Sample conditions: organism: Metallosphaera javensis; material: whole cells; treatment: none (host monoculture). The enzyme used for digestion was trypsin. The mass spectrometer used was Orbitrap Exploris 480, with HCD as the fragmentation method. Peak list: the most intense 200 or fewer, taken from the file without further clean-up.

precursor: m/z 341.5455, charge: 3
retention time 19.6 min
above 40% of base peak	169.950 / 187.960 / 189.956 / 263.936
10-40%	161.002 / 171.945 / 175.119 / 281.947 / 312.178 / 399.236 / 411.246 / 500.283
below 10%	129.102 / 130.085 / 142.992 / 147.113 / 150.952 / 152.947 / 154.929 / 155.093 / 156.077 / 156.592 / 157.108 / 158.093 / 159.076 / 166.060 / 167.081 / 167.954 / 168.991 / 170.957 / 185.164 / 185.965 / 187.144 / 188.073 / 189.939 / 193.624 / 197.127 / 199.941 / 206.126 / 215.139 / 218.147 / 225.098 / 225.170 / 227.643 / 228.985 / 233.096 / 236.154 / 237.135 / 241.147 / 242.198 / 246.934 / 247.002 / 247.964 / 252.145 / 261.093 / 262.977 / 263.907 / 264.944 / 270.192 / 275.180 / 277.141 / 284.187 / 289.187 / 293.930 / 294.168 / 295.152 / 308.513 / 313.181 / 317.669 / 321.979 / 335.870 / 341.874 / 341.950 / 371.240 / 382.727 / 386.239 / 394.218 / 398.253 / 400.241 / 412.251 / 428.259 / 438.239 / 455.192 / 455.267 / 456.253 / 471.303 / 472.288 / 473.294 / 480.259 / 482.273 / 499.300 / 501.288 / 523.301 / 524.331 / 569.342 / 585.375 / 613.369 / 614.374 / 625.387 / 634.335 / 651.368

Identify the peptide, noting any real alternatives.
1) RLQTIVHR	secure, 99%

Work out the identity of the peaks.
{"175.119": "y1", "312.178": "y2", "156.592": "y2²⁺", "411.246": "y3", "206.126": "y3²⁺", "524.331": "y4", "270.192": "b2", "398.253": "b3", "499.300": "b4", "157.108": "y1-H2O", "158.093": "y1-NH3", "294.168": "y2-H2O", "295.152": "y2-NH3", "394.218": "y3-NH3", "482.273": "b4-NH3", "241.147": "b4-H2O²⁺", "242.198": "a2", "471.303": "a4", "335.870": "precursor-NH3³⁺", "313.181": "y2+i", "412.251": "y3+i"}

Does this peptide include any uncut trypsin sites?
The number of missed sites is 1: after R1.

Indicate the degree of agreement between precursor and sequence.
Calculation gives m/z 341.5454, hence an error of +0.2 ppm.

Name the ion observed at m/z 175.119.
The ion y1 gives the peak at m/z 175.119; it corresponds to the last residue (R), charge 1+.